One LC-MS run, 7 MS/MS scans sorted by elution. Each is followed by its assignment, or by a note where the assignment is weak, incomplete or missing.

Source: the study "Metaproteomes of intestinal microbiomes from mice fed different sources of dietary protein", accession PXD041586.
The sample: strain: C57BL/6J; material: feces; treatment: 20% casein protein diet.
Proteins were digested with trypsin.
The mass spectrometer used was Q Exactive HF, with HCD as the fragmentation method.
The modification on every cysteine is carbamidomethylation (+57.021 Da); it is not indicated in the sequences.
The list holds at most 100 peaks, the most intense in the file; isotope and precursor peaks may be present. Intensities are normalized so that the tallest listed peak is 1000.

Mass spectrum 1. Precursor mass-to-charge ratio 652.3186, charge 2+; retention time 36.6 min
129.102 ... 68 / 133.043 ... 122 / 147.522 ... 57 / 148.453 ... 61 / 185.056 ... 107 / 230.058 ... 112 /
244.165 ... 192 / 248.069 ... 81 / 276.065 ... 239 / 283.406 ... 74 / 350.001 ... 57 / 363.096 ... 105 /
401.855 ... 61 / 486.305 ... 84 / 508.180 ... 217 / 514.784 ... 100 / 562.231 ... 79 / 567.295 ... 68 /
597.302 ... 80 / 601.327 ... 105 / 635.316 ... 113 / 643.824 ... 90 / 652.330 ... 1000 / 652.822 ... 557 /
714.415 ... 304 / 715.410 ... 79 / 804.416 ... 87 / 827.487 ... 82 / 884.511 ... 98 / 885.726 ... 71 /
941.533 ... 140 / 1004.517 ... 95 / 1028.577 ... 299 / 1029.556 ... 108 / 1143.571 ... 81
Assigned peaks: 244.17 = y2 | 486.31 = y4 | 601.33 = y5 | 714.42 = y6 | 827.49 = y7 | 884.51 = y8 | 941.53 = y9 | 1028.58 = y10 | 514.78 = y10^2 | 276.07 = b2 | 363.10 = b3 | 129.10 = y1-H2O | 133.04 = a1 | 248.07 = a2
Peptide: CDSGGILDNKPK 99%

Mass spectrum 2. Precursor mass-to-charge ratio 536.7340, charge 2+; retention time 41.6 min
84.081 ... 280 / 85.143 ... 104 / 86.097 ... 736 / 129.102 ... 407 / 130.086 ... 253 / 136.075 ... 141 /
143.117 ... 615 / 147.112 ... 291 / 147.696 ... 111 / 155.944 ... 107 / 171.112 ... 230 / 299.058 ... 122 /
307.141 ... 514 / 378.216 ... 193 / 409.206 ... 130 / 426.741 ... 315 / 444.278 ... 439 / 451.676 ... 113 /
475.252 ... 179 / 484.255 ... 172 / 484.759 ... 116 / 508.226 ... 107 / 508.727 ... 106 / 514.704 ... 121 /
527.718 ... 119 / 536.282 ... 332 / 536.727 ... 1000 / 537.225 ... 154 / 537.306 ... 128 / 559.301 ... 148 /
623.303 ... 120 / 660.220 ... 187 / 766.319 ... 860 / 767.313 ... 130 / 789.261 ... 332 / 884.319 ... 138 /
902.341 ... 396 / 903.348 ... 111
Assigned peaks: 147.11 = y1 | 307.14 = y2 | 660.22 = y5 | 789.26 = y6 | 902.34 = y7 | 451.68 = y7^2 | 508.23 = y8^2 | 171.11 = b2 | 766.32 = b7 | 129.10 = y1-H2O | 130.09 = y1-NH3 | 143.12 = a2 | 527.72 = prec-H2O^2 | 536.73 = prec^2 | 84.08 = immonium K-NH3 | 86.10 = immonium L/I | 508.73 = y8^2 13C | 537.23 = prec^2 13C | 903.35 = y7 13C
Peptide: GLLESEDCK with a sodium ion in place of a proton (+21.982 Da) (unlocalised) 90%

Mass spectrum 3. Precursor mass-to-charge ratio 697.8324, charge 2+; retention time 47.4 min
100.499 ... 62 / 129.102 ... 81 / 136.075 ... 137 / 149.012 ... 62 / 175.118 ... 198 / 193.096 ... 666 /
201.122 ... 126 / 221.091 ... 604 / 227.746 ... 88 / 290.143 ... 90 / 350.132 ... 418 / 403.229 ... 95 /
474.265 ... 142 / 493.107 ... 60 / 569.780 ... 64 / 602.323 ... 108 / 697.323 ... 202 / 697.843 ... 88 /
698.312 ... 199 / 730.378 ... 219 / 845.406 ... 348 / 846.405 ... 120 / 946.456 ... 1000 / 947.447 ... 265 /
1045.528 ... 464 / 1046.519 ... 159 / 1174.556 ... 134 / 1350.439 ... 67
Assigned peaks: 175.12 = y1 | 474.27 = y4 | 1045.53 = y10 | 1174.56 = y11 | 221.09 = b2 | 350.13 = b3 | 193.10 = a2 | 201.12 = internal LS | 136.08 = immonium Y
Peptide: GYEEGGQLSEAVR 75%

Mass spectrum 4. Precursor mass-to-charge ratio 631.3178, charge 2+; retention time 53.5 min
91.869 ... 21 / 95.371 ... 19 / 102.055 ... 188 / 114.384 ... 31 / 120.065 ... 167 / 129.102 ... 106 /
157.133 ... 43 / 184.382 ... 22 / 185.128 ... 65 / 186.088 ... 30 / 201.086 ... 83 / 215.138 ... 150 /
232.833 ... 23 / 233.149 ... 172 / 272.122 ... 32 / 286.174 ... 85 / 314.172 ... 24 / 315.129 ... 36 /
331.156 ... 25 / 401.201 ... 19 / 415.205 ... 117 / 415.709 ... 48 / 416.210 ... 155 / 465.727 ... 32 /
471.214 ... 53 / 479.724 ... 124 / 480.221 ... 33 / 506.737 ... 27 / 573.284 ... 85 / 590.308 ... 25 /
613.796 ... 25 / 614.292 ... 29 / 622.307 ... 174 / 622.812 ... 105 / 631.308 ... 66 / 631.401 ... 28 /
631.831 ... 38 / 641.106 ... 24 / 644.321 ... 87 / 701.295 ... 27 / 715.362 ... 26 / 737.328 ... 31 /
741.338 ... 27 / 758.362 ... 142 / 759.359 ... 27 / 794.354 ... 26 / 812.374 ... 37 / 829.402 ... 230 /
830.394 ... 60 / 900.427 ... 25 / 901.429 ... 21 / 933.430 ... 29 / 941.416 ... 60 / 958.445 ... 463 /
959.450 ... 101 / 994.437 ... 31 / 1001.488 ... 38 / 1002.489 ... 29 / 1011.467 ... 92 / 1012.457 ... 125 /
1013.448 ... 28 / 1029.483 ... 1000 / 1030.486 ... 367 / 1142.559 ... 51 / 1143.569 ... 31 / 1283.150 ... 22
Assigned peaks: 120.07 = y1 | 233.15 = y2 | 331.16 = b3 | 573.28 = b5 | 644.32 = b6 | 758.36 = b7 | 829.40 = b8 | 415.21 = b8^2 | 958.45 = b9 | 479.72 = b9^2 | 1029.48 = b10 | 1142.56 = b11 | 102.06 = y1-H2O | 215.14 = y2-H2O | 286.17 = y3-H2O | 741.34 = b7-NH3 | 812.37 = b8-NH3 | 941.42 = b9-NH3 | 471.21 = b9-NH3^2 | 1011.47 = b10-H2O | 1012.46 = b10-NH3 | 506.74 = b10-NH3^2 | 1001.49 = a10 | 622.31 = prec-H2O^2 | 157.13 = internal AL-CO | 185.13 = internal AL | 186.09 = internal AN | 201.09 = internal EA | 272.12 = internal AEA | 314.17 = internal LEA | 315.13 = internal EAN | 415.71 = b8^2 13C | 480.22 = b9^2 13C | 622.81 = prec-H2O^2 13C | 759.36 = b7 13C | 959.45 = b9 13C | 1002.49 = a10 13C | 1030.49 = b10 13C | 1143.57 = b11 13C
Peptide: KSDLEANAEALT 99%

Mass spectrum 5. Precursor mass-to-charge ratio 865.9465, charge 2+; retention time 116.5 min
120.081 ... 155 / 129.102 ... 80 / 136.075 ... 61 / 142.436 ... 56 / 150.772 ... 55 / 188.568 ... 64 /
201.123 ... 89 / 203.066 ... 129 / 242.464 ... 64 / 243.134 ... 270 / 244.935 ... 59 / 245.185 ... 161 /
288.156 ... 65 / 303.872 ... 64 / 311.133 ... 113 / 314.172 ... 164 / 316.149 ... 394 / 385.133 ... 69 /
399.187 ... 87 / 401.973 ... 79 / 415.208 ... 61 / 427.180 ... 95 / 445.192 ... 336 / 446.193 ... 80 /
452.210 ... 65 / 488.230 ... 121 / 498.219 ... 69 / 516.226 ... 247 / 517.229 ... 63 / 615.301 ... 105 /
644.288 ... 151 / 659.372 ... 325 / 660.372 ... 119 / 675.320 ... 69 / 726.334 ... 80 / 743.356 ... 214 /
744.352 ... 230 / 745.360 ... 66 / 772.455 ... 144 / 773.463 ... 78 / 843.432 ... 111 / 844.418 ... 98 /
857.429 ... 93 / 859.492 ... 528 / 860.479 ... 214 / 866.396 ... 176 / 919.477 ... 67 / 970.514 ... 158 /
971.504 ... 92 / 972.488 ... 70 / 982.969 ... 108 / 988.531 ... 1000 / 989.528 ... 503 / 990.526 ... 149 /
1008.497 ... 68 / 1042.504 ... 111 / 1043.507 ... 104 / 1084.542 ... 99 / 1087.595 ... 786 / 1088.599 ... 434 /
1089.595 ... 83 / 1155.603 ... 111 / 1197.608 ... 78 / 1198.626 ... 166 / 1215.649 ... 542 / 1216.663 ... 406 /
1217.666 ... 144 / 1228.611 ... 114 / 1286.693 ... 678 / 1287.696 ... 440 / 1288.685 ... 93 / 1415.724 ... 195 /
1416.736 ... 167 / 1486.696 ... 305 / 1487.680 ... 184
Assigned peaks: 245.19 = y2 | 659.37 = y5 | 772.46 = y6 | 859.49 = y7 | 988.53 = y8 | 1087.60 = y9 | 1215.65 = y10 | 1286.69 = y11 | 1415.72 = y12 | 203.07 = b2 | 316.15 = b3 | 445.19 = b4 | 516.23 = b5 | 644.29 = b6 | 743.36 = b7 | 1228.61 = b11 | 1486.70 = b13 | 970.51 = y8-H2O | 971.50 = y8-NH3 | 1198.63 = y10-NH3 | 427.18 = b4-H2O | 498.22 = b5-H2O | 726.33 = b7-NH3 | 288.16 = a3 | 857.43 = prec-NH3^2 | 201.12 = internal SL | 243.13 = internal LE | 314.17 = internal LEA | 446.19 = b4 13C | 517.23 = b5 13C | 660.37 = y5 13C | 773.46 = y6 13C | 989.53 = y8 13C | 990.53 = y8 13C2 | 1088.60 = y9 13C | 1089.60 = y9 13C2 | 1287.70 = y11 13C | 1416.74 = y12 13C
Peptide: SDLEAQVESLREELL 99%

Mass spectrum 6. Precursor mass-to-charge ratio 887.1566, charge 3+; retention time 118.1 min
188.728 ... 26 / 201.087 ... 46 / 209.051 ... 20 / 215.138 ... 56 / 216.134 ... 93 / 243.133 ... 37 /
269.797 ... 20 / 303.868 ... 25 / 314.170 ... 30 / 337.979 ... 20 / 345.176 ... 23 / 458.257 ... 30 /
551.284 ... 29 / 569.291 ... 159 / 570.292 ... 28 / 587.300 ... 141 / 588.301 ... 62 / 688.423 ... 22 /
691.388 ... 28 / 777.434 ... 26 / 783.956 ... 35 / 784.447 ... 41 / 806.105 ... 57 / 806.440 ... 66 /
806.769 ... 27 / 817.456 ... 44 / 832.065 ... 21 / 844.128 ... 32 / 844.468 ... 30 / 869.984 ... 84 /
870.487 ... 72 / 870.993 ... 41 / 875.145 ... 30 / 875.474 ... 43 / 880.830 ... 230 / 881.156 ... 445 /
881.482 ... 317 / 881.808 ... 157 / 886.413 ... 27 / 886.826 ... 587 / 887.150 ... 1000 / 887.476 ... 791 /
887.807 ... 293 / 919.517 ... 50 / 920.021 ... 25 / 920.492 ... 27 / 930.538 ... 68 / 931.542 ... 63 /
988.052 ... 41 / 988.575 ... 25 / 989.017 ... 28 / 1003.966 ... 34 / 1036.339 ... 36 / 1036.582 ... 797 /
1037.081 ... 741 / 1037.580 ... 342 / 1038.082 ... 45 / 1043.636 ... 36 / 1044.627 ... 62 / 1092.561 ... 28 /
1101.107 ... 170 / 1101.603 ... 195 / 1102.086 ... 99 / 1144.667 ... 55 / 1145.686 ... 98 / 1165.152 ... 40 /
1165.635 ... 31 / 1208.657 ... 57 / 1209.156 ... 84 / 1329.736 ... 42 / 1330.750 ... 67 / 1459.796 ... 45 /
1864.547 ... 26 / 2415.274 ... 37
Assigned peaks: 783.96 = y14^2 | 869.98 = y16^2 | 919.52 = y17^2 | 988.05 = y18^2 | 1036.58 = y19^2 | 1101.11 = y20^2 | 1165.15 = y21^2 | 1208.66 = y22^2 | 806.11 = y22^3 | 243.13 = b2 | 458.26 = b4 | 587.30 = b5 | 920.49 = b8 | 1092.56 = b10 | 569.29 = b5-H2O | 215.14 = a2 | 880.83 = prec-H2O^3 | 881.16 = prec-NH3^3 | 201.09 = internal EA | 216.13 = internal SK | 314.17 = internal EAL | 345.18 = internal SKE | 570.29 = b5-H2O 13C | 588.30 = b5 13C | 806.44 = y22^3 13C | 806.77 = y22^3 13C2 | 870.49 = y16^2 13C | 870.99 = y16^2 13C2 | 920.02 = y17^2 13C | 1037.08 = y19^2 13C | 1037.58 = y19^2 13C2 | 1038.08 = y19^2 13C3 | 1101.60 = y20^2 13C | 1209.16 = y22^2 13C
Peptide: ELSKEPHVATSPRDEALVQLLLGR selected as M+1 90%

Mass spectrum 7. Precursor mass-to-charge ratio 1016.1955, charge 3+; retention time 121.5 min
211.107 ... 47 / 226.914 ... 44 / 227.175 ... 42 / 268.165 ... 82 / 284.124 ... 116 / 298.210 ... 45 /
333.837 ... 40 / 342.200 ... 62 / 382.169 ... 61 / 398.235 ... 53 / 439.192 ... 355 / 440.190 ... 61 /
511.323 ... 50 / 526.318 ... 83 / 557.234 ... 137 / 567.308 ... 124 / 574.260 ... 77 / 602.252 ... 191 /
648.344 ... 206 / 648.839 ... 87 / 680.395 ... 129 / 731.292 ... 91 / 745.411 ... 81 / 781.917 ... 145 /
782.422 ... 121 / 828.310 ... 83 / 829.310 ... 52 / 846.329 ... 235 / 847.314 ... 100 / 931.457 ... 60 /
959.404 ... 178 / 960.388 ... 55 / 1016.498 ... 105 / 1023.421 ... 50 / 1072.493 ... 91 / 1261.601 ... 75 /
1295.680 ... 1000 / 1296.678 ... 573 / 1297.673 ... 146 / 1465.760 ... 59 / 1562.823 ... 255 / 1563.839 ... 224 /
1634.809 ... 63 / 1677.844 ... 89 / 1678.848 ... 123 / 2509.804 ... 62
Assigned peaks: 1295.68 = y11 | 648.34 = y11^2 | 1465.76 = y13 | 1562.82 = y14 | 781.92 = y14^2 | 1677.84 = y15 | 211.11 = b2 | 382.17 = b4 | 439.19 = b5 | 602.25 = b6 | 731.29 = b7 | 846.33 = b8 | 959.40 = b9 | 1072.49 = b10 | 828.31 = b8-H2O | 1634.81 = b16-H2O | 574.26 = a6 | 227.18 = internal II | 268.17 = internal PAV | 284.12 = internal DPA | 298.21 = internal IIA | 342.20 = internal DII | 782.42 = y14^2 13C | 829.31 = b8-H2O 13C | 1296.68 = y11 13C | 1297.67 = y11 13C2 | 1563.84 = y14 13C | 1678.85 = y15 13C
Peptide: LN[-17.0265]GNGYEDIIIAIDPAVPEDTTIIEHIK 30%; alternatively LNGN[-17.0265]GYEDIIIAIDPAVPEDTTIIEHIK 10%